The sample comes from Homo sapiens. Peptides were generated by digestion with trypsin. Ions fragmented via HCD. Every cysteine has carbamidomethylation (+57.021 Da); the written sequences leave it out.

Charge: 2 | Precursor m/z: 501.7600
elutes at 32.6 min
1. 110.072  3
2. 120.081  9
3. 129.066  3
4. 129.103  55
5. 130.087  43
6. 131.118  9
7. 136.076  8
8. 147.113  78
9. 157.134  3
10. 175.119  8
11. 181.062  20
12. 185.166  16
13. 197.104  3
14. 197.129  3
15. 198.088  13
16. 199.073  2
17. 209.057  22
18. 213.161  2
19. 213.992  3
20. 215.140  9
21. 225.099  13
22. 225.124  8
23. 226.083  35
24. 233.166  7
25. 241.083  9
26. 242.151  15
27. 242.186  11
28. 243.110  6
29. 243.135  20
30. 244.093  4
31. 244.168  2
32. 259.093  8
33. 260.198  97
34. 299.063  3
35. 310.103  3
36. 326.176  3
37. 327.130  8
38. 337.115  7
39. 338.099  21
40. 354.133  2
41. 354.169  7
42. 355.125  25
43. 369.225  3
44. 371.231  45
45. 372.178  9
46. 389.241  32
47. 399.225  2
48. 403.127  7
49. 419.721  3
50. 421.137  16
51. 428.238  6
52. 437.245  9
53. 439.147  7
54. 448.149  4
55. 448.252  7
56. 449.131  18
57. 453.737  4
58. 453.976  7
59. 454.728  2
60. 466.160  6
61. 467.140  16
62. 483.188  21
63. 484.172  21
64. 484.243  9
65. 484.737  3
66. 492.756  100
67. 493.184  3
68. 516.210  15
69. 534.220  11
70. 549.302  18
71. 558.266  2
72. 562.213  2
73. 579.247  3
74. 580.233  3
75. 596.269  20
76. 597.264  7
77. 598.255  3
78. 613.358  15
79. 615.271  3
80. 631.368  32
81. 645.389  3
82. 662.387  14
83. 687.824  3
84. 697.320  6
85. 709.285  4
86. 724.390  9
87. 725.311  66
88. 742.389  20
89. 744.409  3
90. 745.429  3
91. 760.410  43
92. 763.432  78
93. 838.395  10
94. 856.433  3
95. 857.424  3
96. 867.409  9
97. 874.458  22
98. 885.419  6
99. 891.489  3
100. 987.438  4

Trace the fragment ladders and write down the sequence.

The precursor sits at m/z 501.7600 with charge 2+, so the neutral mass is 1001.505 Da.

y series (read from the C-terminus; start 19.018, water plus a proton):
y1 147.113: +128.095 = K
y2 260.198: +113.085 = L/I
y3 389.241: +129.043 = E
y5 631.368: +242.127 = possibly E + L/I, or K + N
y6 760.410: +129.042 = E
y7 874.458: +114.048 = N
From: last y ion; to: whole peptide (MH+); difference: 128.05 = Q

Reading, N- to C-terminus: QNE[242.127]ELK (unresolved stretches are given as masses). I and L are not distinguished.

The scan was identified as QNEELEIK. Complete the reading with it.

EL weighs 242.127, for the gap of 242.127.
Whole peptide: calculated 1001.503 Da, measured 1001.505.

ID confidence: 99%
Fragment assignments:
147.11: y1
260.20: y2
389.24: y3
631.37: y5
760.41: y6
874.46: y7
243.11: b2
129.10: y1-18
130.09: y1-17
242.19: y2-18
371.23: y3-18
613.36: y5-18
857.42: y7-17
225.10: b2-18
226.08: b2-17
355.13: b3-17
483.19: b4-18
484.17: b4-17
596.27: b5-18
725.31: b6-18
838.40: b7-18
492.76: precursor-18^2+
215.14: int EL-28
225.12: int EL-18
241.08: int EE-18
243.14: int EL
244.09: int NE
259.09: int EE
354.17: int EEL-18
372.18: int EEL